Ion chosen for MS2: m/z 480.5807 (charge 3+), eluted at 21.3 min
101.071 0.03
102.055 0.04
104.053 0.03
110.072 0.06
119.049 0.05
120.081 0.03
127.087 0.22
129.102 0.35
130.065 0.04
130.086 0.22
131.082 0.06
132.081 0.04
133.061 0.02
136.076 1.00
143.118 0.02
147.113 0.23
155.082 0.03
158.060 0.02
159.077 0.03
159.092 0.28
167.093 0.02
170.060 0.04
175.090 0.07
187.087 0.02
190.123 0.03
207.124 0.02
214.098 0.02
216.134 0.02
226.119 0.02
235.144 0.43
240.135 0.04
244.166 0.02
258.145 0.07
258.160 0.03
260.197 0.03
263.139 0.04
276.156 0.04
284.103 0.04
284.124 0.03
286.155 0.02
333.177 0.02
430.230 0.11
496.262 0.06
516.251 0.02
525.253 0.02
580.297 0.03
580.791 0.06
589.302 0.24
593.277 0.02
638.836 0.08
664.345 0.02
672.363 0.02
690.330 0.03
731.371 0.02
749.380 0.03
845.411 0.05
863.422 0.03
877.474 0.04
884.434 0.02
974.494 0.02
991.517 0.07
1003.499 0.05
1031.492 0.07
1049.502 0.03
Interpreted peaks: 147.113 y1, 276.156 y2, 593.277 y5, 749.380 y6, 877.474 y7, 991.517 y8, 496.262 y8²⁺, 589.302 y9²⁺, 638.836 y10²⁺, 263.139 b2, 129.102 y1-H2O, 130.086 y1-NH3, 258.145 y2-H2O, 731.371 y6-H2O, 974.494 y8-NH3, 580.297 y9-H2O²⁺, 580.791 y9-NH3²⁺, 235.144 a2, 258.160 internal VW-CO, 286.155 internal VW, 102.055 immonium E, 136.076 immonium Y, 159.092 immonium W
Sequence: YVWNKRESTEK (firm, 99%)
Modifications: none | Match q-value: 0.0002 | Order not fixed by the main ion series: E7-T9

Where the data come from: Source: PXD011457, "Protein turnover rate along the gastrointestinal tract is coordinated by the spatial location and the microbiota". The sample under study is from Mus musculus. Sample conditions: fraction: SAX fraction pH 11. Proteolysis was carried out with trypsin. Fragmentation: HCD.